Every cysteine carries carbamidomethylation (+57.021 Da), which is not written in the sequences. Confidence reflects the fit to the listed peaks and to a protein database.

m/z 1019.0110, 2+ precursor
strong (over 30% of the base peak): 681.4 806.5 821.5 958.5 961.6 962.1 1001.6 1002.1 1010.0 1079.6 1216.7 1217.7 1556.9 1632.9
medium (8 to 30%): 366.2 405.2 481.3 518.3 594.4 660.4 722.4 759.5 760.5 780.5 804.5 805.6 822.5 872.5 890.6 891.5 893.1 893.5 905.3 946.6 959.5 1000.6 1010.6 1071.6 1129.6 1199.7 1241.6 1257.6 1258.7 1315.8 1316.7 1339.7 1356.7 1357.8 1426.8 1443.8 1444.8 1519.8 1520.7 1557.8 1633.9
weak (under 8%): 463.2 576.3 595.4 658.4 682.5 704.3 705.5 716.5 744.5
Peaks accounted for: y4 405.2, y5 518.3, y6 681.4, y7 780.5, y10 1079.6, y11 1216.7, y12 1315.8, y12^2 658.4, y13 1443.8, y14 1556.9, y16^2 893.1, y17^2 961.6, b3 366.2, b4 481.3, b5 594.4, b6 722.4, b7 821.5, b8 958.5, b10 1129.6, b11 1257.6, b12 1356.7, b13 1519.8, b13^2 760.5, b14 1632.9, y8-H2O 890.6, y8-NH3 891.5, y11-NH3 1199.7, y13-NH3 1426.8, b4-H2O 463.2, b5-H2O 576.3, b6-H2O 704.3, b6-NH3 705.5, b7-NH3 804.5, b12-NH3 1339.7, precursor-H2O^2 1010.0, b5 13C 595.4, y6 13C 682.5, b7 13C 822.5, b8 13C 959.5, y11 13C 1217.7, b11 13C 1258.7, y12 13C 1316.7, b12 13C 1357.8, y14 13C 1557.8, b14 13C 1633.9
What it could be:
  DHLDIQVHGNQVYISGNK - 99%
Precursor error: -0.1 ppm
Matched intensity: 69%
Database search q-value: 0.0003
Protein's organism: Acidithiobacillus caldus
Order taken from the database: G9-N10, S15-K18

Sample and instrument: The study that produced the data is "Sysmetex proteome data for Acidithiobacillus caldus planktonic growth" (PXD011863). The sample comes from Acidithiobacillus caldus. Sample conditions: material: planktonic cells. Enzyme used for proteolysis: trypsin. For these measurements the instrument was LTQ Orbitrap Elite. Fragment m/z values are accurate only to about 0.5.